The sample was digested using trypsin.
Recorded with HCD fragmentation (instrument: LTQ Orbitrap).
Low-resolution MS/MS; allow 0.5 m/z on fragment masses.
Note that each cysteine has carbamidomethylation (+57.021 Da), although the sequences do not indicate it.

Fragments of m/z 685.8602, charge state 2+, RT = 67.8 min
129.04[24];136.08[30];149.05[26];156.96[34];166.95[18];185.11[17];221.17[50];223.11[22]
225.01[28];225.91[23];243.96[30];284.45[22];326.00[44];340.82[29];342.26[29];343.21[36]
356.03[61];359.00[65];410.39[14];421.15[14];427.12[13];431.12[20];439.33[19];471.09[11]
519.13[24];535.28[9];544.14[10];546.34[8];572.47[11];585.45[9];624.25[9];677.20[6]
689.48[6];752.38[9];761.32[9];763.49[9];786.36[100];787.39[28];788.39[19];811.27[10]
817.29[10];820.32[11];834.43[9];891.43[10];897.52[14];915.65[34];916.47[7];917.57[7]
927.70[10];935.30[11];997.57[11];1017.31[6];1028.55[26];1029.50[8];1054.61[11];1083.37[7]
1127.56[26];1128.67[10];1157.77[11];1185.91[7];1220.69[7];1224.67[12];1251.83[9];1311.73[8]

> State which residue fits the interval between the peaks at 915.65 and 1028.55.
Here the gap is 112.90, a match for leucine or isoleucine (L/I) with its residue mass of 113.08.

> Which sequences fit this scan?
QDVIEPAVCALR [confident, 99%]

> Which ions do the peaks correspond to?
y1-18: 156.96
b2: 243.96
b3-17: 326.00
b3: 343.21
y3: 359.00
b4-17: 439.33
y4: 519.13
b5: 585.45
y6: 689.48
y7: 786.36
y7 iso1: 787.39
b8-18: 834.43
y8: 915.65
y8 iso1: 916.47
y9: 1028.55
y9 iso1: 1029.50
b10: 1083.37
y10: 1127.56
y10 iso1: 1128.67
y11-18: 1224.67

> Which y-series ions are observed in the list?
y3, y4, y6, y7, y8, y9 and y10.

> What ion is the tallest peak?
m/z 786.36 is y7: the last 7 residues (PAVCALR), charge 1+.

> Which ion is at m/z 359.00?
The ion y3 accounts for m/z 359.00: the last 3 residues (ALR), charge 1+.